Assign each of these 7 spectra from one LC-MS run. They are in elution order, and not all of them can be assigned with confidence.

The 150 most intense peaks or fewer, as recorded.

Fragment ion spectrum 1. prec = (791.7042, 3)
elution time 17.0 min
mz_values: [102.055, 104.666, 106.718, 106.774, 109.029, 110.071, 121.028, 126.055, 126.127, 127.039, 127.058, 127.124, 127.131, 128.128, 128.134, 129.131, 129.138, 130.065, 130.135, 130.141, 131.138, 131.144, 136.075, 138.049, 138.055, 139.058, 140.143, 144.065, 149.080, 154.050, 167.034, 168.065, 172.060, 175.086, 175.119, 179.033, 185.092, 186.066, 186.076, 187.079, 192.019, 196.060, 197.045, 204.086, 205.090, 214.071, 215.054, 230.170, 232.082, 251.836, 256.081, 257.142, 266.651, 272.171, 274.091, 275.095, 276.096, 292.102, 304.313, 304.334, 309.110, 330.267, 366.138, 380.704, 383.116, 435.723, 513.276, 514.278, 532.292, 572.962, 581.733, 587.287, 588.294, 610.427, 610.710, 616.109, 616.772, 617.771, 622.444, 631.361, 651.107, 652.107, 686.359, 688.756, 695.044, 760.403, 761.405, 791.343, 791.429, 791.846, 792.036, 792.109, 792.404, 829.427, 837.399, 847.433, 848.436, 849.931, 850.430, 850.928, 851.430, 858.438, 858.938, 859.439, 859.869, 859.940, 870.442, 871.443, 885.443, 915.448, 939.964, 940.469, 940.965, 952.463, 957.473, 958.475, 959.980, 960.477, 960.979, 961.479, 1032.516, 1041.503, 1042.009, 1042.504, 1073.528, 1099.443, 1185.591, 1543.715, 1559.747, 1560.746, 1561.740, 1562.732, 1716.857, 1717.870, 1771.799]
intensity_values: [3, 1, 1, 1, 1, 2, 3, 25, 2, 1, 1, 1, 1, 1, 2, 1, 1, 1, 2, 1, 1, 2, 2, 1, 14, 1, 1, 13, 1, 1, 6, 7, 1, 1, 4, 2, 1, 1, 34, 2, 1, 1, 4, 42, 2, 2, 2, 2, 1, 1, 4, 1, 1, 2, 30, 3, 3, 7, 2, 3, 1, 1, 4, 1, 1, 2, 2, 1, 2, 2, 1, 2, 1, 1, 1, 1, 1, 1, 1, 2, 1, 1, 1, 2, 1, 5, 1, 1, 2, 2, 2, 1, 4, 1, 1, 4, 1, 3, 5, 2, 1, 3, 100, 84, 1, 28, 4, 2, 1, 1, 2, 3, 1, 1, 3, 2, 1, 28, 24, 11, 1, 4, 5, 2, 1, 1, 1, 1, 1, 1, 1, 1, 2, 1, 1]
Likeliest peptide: (+229.16)-SAGSVESPSVSSTHR, carrying O-linked sugar of composition HexNAc1Hex1NeuAc1 (+656.228 Da) at an undetermined site
Estimated confidence: 90%
Annotated peaks:
175.119: y(1)
587.287: y(5)
870.442: y(8)
435.723: y(8)^2
957.473: y(9)
1185.591: y(11)
532.292: b(4)
631.361: b(5)
760.403: b(6)
847.433: b(7)
138.055: oxonium HexNAc fragment
144.065: oxonium HexNAc fragment
168.065: oxonium HexNAc-2H2O
186.076: oxonium HexNAc-H2O
204.086: oxonium HexNAc
274.091: oxonium NeuAc-H2O
292.102: oxonium NeuAc
366.138: oxonium HexHexNAc
572.962: Y0^3
858.938: Y0^2
960.477: Y1^2
1716.857: Y0
185.092: int. SP
102.055: imm(E)
110.071: imm(H)
230.170: cleaved tag
126.127: reporter ion
127.124: reporter ion
127.131: reporter ion
128.128: reporter ion
128.134: reporter ion
129.131: reporter ion
129.138: reporter ion
130.135: reporter ion
130.141: reporter ion
131.138: reporter ion
131.144: reporter ion
139.058: oxonium HexNAc fragment+i
187.079: oxonium HexNAc-H2O+i
205.090: oxonium HexNAc+i
275.095: oxonium NeuAc-H2O+i
588.294: y(5)+i
761.405: b(6)+i
848.436: b(7)+i
859.439: Y0^2+i
859.940: Y0^2+2i
871.443: y(8)+i
958.475: y(9)+i
960.979: Y1^2+i
961.479: Y1^2+2i
1717.870: Y0+i

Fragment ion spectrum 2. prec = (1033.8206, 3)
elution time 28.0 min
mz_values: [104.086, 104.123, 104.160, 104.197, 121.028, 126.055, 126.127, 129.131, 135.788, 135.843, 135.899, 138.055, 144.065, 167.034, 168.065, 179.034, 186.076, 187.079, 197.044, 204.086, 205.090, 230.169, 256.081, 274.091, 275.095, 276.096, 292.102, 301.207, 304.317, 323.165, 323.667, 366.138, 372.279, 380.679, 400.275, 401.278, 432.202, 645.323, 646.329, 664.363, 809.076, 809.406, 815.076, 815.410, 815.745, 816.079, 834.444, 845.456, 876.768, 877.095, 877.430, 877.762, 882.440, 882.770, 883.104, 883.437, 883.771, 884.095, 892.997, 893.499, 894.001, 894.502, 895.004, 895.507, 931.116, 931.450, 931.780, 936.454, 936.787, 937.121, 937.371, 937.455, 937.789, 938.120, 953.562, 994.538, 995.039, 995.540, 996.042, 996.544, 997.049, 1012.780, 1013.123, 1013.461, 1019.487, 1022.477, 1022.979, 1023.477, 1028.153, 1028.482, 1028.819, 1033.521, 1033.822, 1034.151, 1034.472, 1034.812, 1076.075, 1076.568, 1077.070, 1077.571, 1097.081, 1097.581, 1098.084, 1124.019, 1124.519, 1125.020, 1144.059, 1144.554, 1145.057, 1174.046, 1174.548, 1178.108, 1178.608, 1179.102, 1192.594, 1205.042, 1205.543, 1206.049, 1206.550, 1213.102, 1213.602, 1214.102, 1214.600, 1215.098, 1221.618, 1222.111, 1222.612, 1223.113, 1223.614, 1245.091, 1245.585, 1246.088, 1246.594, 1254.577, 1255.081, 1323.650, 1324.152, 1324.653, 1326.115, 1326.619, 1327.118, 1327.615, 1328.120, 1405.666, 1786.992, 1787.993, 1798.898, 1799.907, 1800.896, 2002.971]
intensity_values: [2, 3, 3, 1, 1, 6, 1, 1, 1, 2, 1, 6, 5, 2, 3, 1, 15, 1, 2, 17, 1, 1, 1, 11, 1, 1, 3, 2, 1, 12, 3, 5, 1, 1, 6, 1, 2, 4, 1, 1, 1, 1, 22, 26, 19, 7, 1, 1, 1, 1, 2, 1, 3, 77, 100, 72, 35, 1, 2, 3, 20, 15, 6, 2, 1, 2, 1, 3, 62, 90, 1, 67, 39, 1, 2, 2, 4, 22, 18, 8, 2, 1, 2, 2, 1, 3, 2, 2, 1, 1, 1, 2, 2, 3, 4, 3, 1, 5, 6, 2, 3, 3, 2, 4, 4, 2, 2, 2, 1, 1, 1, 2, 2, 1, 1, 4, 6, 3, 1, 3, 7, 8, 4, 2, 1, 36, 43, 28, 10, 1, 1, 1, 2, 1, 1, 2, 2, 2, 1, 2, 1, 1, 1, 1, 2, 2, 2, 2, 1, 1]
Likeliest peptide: no reliable match

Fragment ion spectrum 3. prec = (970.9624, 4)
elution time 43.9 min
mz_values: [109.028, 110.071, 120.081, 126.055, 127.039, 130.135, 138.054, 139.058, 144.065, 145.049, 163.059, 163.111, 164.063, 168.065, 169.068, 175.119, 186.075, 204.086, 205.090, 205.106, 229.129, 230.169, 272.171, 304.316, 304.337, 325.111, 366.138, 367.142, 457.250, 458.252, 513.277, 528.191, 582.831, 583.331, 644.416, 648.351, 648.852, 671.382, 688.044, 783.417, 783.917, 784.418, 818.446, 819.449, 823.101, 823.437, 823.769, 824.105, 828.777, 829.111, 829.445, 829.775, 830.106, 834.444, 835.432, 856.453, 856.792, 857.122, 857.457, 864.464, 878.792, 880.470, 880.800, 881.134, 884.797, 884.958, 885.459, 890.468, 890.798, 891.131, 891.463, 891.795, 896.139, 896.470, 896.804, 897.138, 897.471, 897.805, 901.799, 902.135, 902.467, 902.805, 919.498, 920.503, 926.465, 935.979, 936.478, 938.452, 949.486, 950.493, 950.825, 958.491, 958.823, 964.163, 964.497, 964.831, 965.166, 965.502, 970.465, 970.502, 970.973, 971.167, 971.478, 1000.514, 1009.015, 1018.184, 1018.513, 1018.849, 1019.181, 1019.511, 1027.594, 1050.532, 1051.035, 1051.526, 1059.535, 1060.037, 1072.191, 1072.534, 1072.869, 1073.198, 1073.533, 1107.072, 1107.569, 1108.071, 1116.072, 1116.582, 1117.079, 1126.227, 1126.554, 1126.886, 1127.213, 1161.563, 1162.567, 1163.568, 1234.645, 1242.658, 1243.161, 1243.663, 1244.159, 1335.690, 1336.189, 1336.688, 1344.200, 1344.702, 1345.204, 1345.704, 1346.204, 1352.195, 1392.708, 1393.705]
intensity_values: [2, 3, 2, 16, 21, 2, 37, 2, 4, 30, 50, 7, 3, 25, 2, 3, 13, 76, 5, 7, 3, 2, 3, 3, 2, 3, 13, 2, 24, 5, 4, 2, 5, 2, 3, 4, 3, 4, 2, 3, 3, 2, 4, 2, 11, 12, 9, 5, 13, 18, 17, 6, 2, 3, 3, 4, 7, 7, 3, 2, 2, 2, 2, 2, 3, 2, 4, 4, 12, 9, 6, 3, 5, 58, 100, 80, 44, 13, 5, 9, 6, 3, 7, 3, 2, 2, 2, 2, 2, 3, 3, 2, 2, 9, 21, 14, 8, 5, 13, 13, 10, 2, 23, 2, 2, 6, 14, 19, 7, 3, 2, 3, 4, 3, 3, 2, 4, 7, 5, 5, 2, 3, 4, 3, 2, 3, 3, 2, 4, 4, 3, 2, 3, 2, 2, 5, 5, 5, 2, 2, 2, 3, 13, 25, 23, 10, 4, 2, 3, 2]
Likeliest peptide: no peptide assigned

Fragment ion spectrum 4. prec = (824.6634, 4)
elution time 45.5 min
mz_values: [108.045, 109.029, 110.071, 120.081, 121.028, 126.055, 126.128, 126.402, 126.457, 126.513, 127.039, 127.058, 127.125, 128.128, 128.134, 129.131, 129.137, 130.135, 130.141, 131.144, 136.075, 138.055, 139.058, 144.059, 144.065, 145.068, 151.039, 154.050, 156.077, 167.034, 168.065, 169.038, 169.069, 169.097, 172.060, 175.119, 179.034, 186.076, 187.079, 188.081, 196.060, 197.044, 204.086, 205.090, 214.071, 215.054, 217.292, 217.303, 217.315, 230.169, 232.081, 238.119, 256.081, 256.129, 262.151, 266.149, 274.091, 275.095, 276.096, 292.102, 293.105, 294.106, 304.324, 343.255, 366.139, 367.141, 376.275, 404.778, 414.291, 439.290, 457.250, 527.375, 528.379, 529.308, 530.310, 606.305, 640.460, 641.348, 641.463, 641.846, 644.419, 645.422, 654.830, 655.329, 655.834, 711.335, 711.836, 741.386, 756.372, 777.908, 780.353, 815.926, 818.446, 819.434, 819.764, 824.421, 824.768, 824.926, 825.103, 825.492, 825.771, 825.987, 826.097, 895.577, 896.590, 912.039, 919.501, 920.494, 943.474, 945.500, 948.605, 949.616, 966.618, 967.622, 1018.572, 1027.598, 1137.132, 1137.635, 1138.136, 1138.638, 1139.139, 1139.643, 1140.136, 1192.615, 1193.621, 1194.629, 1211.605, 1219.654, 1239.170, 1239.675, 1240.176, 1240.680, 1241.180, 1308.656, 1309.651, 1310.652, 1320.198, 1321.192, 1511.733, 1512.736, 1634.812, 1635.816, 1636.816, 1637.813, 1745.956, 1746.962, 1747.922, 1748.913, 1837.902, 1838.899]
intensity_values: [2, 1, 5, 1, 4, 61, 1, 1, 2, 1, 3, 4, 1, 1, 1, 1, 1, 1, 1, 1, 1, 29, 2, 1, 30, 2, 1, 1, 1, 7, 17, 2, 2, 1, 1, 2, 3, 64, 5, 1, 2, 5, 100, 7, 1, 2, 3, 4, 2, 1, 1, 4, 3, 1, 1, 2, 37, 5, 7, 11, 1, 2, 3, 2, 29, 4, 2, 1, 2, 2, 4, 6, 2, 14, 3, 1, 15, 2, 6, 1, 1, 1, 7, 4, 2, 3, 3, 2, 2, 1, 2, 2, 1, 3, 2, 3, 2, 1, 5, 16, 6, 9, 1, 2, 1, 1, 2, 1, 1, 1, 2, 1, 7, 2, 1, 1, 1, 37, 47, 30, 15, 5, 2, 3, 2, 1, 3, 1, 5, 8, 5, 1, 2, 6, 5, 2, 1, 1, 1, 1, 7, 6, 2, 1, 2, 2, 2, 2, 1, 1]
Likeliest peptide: (+229.16)-LAILPASAPPATSNPDPAVSR, carrying O-linked sugar of composition HexNAc2Hex2NeuAc1 (+1021.360 Da) at an undetermined site
Estimated confidence: 90%
Annotated peaks:
175.119: y(1)
262.151: y(2)
529.308: y(5)
741.386: y(7)
1211.605: y(12)
606.305: y(12)^2
1308.656: y(13)
654.830: y(13)^2
1634.812: y(17)
343.255: b(1)
414.291: b(2)
527.375: b(3)
640.460: b(4)
895.577: b(7)
966.618: b(8)
1745.956: b(16)
948.605: b(8)-H2O
138.055: oxonium HexNAc fragment
144.065: oxonium HexNAc fragment
168.065: oxonium HexNAc-2H2O
186.076: oxonium HexNAc-H2O
204.086: oxonium HexNAc
274.091: oxonium NeuAc-H2O
292.102: oxonium NeuAc
366.139: oxonium HexHexNAc
1137.635: Y0^2
1239.170: Y1^2
169.097: int. PA
238.119: int. PAS-H2O
256.129: int. PAS
266.149: int. APP
230.169: cleaved tag
126.128: reporter ion
127.125: reporter ion
128.128: reporter ion
128.134: reporter ion
129.131: reporter ion
129.137: reporter ion
130.135: reporter ion
130.141: reporter ion
131.144: reporter ion
139.058: oxonium HexNAc fragment+i
145.068: oxonium HexNAc fragment+i
169.069: oxonium HexNAc-2H2O+i
187.079: oxonium HexNAc-H2O+i
188.081: oxonium HexNAc-H2O+2i
205.090: oxonium HexNAc+i
275.095: oxonium NeuAc-H2O+i
293.105: oxonium NeuAc+i
367.141: oxonium HexHexNAc+i
528.379: b(3)+i
530.310: y(5)+i
641.463: b(4)+i
655.329: y(13)^2+i
655.834: y(13)^2+2i
949.616: b(8)-H2O+i
967.622: b(8)+i
1138.136: Y0^2+i
1138.638: Y0^2+2i
1139.139: Y0^2+3i
1239.675: Y1^2+i
1240.176: Y1^2+2i
1240.680: Y1^2+3i
1309.651: y(13)+i
1310.652: y(13)+2i
1635.816: y(17)+i
1636.816: y(17)+2i
1637.813: y(17)+3i
1746.962: b(16)+i

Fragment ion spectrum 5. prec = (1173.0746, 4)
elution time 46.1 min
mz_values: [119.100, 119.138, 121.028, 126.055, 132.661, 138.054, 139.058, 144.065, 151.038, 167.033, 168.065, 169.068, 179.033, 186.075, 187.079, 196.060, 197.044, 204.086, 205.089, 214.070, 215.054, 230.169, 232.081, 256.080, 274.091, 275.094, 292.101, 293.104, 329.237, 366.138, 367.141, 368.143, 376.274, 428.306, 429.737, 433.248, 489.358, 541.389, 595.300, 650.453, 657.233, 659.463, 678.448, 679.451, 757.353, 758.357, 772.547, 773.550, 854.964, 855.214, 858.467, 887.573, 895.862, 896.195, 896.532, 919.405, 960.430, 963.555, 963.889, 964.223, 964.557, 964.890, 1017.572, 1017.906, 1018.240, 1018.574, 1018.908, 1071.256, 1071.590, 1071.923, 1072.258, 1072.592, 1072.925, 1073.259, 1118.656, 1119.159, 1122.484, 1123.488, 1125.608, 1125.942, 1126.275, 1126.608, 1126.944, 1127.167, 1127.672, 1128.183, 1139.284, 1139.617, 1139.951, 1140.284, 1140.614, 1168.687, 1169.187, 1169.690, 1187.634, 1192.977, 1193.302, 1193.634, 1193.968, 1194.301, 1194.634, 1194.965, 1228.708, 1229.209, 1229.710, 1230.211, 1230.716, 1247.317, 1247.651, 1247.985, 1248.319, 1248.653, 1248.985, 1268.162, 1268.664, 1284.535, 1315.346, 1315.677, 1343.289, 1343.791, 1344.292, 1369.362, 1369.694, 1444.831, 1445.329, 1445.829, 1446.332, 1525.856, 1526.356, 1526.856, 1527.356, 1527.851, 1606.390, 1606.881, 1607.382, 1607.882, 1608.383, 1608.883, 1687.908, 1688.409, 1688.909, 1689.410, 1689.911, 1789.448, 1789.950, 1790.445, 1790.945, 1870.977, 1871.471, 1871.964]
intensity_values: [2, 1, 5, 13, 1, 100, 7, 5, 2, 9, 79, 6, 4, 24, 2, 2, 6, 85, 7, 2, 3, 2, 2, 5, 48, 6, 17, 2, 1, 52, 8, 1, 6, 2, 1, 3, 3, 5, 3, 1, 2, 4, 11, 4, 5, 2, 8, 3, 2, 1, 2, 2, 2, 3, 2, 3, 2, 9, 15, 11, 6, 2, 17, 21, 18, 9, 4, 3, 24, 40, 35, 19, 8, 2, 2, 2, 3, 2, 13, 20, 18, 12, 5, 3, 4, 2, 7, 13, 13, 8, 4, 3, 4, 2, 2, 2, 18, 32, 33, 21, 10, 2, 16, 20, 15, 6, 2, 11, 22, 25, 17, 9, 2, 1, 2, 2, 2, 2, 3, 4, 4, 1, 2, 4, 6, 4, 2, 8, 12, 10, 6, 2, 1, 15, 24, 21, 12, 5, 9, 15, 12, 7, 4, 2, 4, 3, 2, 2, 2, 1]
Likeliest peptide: (+229.16)-VVLHPNYSQVDIGLIK(+229.16) carrying about 2434 Da of N-glycan of unsettled composition, taking the precursor as the M+2 isotope peak
Estimated confidence: 90%
Annotated peaks:
376.274: y(1)
489.358: y(2)
659.463: y(4)
772.547: y(5)
887.573: y(6)
329.237: b(1)
428.306: b(2)
541.389: b(3)
678.448: b(4)
650.453: a(4)
138.054: oxonium HexNAc fragment
144.065: oxonium HexNAc fragment
168.065: oxonium HexNAc-2H2O
186.075: oxonium HexNAc-H2O
204.086: oxonium HexNAc
274.091: oxonium NeuAc-H2O
292.101: oxonium NeuAc
366.138: oxonium HexHexNAc
657.233: oxonium HexHexNAcNeuAc
1127.167: Y0^2
1228.708: Y1^2
230.169: cleaved tag
139.058: oxonium HexNAc fragment+i
169.068: oxonium HexNAc-2H2O+i
187.079: oxonium HexNAc-H2O+i
205.089: oxonium HexNAc+i
275.094: oxonium NeuAc-H2O+i
293.104: oxonium NeuAc+i
367.141: oxonium HexHexNAc+i
368.143: oxonium HexHexNAc+2i
679.451: b(4)+i
773.550: y(5)+i
1127.672: Y0^2+i
1128.183: Y0^2+2i
1229.209: Y1^2+i
1229.710: Y1^2+2i
1230.211: Y1^2+3i

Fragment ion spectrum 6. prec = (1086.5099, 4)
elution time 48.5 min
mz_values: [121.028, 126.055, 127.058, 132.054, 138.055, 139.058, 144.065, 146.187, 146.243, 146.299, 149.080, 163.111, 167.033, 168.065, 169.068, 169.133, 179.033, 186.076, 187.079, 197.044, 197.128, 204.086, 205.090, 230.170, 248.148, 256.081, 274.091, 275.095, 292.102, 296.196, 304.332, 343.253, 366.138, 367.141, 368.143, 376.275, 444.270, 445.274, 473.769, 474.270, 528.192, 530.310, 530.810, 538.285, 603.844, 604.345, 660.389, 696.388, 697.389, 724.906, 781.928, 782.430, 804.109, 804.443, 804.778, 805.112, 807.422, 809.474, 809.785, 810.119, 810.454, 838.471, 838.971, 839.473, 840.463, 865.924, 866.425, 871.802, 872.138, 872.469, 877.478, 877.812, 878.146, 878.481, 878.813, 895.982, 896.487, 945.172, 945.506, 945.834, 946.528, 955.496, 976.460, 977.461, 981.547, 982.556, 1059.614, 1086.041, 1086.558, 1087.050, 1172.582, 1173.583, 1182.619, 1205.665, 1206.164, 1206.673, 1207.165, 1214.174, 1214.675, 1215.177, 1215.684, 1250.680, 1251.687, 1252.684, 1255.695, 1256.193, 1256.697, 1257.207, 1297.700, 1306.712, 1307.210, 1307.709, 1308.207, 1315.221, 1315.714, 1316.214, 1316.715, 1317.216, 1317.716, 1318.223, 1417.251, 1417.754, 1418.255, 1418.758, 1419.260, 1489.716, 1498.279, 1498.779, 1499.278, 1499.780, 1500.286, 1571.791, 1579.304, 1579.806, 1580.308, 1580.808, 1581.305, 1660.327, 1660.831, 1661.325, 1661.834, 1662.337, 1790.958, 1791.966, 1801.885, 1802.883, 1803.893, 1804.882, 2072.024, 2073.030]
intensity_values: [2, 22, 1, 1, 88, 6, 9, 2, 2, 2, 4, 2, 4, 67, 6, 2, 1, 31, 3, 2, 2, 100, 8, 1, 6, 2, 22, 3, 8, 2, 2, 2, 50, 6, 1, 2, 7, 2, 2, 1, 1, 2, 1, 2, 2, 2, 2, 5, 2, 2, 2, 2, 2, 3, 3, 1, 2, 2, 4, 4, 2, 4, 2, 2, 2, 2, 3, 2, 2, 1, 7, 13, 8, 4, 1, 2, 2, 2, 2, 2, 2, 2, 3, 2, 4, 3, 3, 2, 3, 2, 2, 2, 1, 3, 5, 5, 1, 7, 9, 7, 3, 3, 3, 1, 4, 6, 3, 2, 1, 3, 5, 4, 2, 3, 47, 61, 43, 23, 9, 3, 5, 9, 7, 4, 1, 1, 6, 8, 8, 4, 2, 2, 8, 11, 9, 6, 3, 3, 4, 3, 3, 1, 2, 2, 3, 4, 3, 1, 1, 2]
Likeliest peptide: (+229.16)-TIHDLHLFIENIDFN(+1913.68)K(+229.16) as its M+2 isotope
Estimated confidence: 90%
Annotated peaks:
376.275: y(1)
696.388: b(4)
809.474: b(5)
946.528: b(6)
473.769: b(6)^2
1059.614: b(7)
530.310: b(7)^2
603.844: b(8)^2
660.389: b(9)^2
724.906: b(10)^2
781.928: b(11)^2
838.471: b(12)^2
1790.958: b(13)
895.982: b(13)^2
138.055: oxonium HexNAc fragment
144.065: oxonium HexNAc fragment
168.065: oxonium HexNAc-2H2O
186.076: oxonium HexNAc-H2O
204.086: oxonium HexNAc
274.091: oxonium NeuAc-H2O
292.102: oxonium NeuAc
366.138: oxonium HexHexNAc
528.192: oxonium Hex2HexNAc
809.785: Y0^3
877.478: Y1^3
945.172: Y2^3
1214.174: Y0^2
1315.714: Y1^2
1417.251: Y2^2
1498.279: Y3^2
1579.304: Y4^2
1660.327: Y5^2
230.170: cleaved tag
139.058: oxonium HexNAc fragment+i
169.068: oxonium HexNAc-2H2O+i
187.079: oxonium HexNAc-H2O+i
205.090: oxonium HexNAc+i
275.095: oxonium NeuAc-H2O+i
367.141: oxonium HexHexNAc+i
368.143: oxonium HexHexNAc+2i
474.270: b(6)^2+i
530.810: b(7)^2+i
604.345: b(8)^2+i
697.389: b(4)+i
782.430: b(11)^2+i
810.119: Y0^3+i
810.454: Y0^3+2i
838.971: b(12)^2+i
839.473: b(12)^2+2i
877.812: Y1^3+i
878.146: Y1^3+2i
878.481: Y1^3+3i
896.487: b(13)^2+i
945.506: Y2^3+i
945.834: Y2^3+2i
1214.675: Y0^2+i
1215.177: Y0^2+2i
1215.684: Y0^2+3i
1316.214: Y1^2+i
1316.715: Y1^2+2i
1317.216: Y1^2+3i
1417.754: Y2^2+i
1418.255: Y2^2+2i
1418.758: Y2^2+3i
1498.779: Y3^2+i
1499.278: Y3^2+2i
1499.780: Y3^2+3i
1579.806: Y4^2+i
1580.308: Y4^2+2i
1580.808: Y4^2+3i
1660.831: Y5^2+i
1661.325: Y5^2+2i
1661.834: Y5^2+3i
1791.966: b(13)+i

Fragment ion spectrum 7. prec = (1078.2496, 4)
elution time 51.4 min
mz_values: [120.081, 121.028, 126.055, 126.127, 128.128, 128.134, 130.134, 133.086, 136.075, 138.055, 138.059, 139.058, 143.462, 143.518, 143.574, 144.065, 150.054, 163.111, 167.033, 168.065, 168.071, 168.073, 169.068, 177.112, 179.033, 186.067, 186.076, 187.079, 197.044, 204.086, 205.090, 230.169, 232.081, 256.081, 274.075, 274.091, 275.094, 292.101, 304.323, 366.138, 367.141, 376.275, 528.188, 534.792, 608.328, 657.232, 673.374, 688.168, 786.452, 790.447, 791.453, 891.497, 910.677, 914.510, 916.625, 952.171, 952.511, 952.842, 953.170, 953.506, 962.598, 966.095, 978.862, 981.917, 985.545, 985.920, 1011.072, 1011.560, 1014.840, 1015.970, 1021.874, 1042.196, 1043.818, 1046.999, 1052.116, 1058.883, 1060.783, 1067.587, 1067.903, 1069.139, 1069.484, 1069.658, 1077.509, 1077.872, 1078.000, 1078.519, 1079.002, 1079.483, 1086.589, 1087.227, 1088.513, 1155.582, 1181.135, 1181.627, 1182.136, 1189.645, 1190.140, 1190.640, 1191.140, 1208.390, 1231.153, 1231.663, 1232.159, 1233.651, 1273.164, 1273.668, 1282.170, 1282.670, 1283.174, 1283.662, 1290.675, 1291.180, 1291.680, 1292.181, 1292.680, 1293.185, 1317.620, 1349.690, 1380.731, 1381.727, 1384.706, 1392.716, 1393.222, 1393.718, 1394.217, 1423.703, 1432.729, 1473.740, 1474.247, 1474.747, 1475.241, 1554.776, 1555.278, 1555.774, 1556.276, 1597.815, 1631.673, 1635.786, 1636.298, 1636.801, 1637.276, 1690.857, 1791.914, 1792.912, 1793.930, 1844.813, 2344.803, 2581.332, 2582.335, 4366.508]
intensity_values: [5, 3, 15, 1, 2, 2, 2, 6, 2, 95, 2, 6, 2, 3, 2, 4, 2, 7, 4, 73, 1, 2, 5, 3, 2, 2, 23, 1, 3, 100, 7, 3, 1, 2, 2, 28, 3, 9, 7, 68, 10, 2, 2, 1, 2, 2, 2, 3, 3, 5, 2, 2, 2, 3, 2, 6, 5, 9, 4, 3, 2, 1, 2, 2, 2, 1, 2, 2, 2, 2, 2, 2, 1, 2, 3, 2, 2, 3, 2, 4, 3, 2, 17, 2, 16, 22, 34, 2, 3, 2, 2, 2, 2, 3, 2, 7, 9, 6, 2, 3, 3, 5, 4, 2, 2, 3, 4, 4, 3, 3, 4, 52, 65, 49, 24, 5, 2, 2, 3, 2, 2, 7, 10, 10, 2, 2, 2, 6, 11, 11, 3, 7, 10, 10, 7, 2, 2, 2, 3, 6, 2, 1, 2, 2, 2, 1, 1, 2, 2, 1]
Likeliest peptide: (+229.16)-SVQEIQATFFYFTPNK(+229.16), glycosylated (about 1931 Da of glycan, composition uncertain), taking the precursor as the M+1 isotope peak
Estimated confidence: 90%
Annotated peaks:
376.275: y(1)
673.374: b(4)
786.452: b(5)
914.510: b(6)
985.545: b(7)
1086.589: b(8)
1233.651: b(9)
1380.731: b(10)
1690.857: b(12)
1791.914: b(13)
138.055: oxonium HexNAc fragment
144.065: oxonium HexNAc fragment
168.065: oxonium HexNAc-2H2O
186.076: oxonium HexNAc-H2O
204.086: oxonium HexNAc
366.138: oxonium HexHexNAc
528.188: oxonium Hex2HexNAc
1189.645: Y0^2
1291.180: Y1^2
1392.716: Y2^2
1473.740: Y3^2
1554.776: Y4^2
1635.786: Y5^2
2581.332: Y1
1078.000: precursor^4
120.081: imm(F)
136.075: imm(Y)
230.169: cleaved tag
126.127: reporter ion
128.128: reporter ion
128.134: reporter ion
130.134: reporter ion
139.058: oxonium HexNAc fragment+i
169.068: oxonium HexNAc-2H2O+i
187.079: oxonium HexNAc-H2O+i
205.090: oxonium HexNAc+i
367.141: oxonium HexHexNAc+i
1190.140: Y0^2+i
1190.640: Y0^2+2i
1191.140: Y0^2+3i
1291.680: Y1^2+i
1292.181: Y1^2+2i
1292.680: Y1^2+3i
1381.727: b(10)+i
1393.222: Y2^2+i
1393.718: Y2^2+2i
1394.217: Y2^2+3i
1474.247: Y3^2+i
1474.747: Y3^2+2i
1475.241: Y3^2+3i
1555.278: Y4^2+i
1555.774: Y4^2+2i
1556.276: Y4^2+3i
1636.298: Y5^2+i
1636.801: Y5^2+2i
1792.912: b(13)+i
1793.930: b(13)+2i
2582.335: Y1+i

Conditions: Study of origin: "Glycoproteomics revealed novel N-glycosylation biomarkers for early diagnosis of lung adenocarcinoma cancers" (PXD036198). Source species: Homo sapiens. The study asked whether plasma protein N-glycosylation sites can serve as biomarkers for early diagnosis of lung adenocarcinoma. Plasma from stage I lung adenocarcinoma patients and healthy controls was TMT-labelled, enriched for N-glycopeptides and analysed by LC-MS/MS. Only a few fraction runs of one multiplexed set are deposited here. Proteins were digested with trypsin. MS/MS on Q Exactive HF, fragmentation by HCD.